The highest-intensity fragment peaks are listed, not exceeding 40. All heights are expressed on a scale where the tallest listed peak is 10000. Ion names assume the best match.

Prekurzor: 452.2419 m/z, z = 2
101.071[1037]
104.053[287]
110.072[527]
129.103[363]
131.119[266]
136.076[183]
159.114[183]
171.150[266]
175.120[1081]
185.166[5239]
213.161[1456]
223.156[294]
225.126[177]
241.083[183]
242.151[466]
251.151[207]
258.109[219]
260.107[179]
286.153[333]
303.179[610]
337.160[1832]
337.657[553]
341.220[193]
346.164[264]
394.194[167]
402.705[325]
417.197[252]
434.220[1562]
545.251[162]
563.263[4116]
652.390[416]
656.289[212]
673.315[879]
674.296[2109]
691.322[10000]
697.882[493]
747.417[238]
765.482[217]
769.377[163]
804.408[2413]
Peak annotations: imm. Q 101.071, imm. M 104.053, y1 175.120, a2 185.166, b2 213.161, int. LQ 242.151, int. QE 258.109, int. MQ 260.107, y2-NH3 286.153, y2 303.179, y5-H2O++ 337.160, b3 341.220, y5++ 346.164, y6-NH3++ 394.194, y6++ 402.705, y3-NH3 417.197, y3 434.220, y4-H2O 545.251, y4 563.263, y5-H2O 673.315, y5-NH3 674.296, y5 691.322, y6 804.408
Top hit: VLQEMQR, confident, 99%
PTMs: none; Chemical formula: C37H66N12O12S; Theoretical neutral mass: 902.4644 Da; Matched intensity: 88%; Bond coverage: 6 of 6; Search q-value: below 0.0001; Protein match: 23S rRNA (Guanosine-2'-O-)-methyltransferase RlmB (DEACI_0724, A0A8S0Y1X7); Position in protein: 161-167; Species: Acididesulfobacillus acetoxydans; Order taken from the database: none

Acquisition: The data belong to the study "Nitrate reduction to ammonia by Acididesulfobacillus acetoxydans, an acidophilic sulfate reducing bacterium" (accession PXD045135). This sample is of Acididesulfobacillus acetoxydans origin. Sample conditions: strain: DSM 29876; material: cells; medium: anoxic basal medium with glycerol and yeast extract; time: mid-exponential phase; treatment: nitrate as electron acceptor (20 mM nitrate). Digest: trypsin. MS instrument: Orbitrap Exploris 480 | fragmentation: HCD.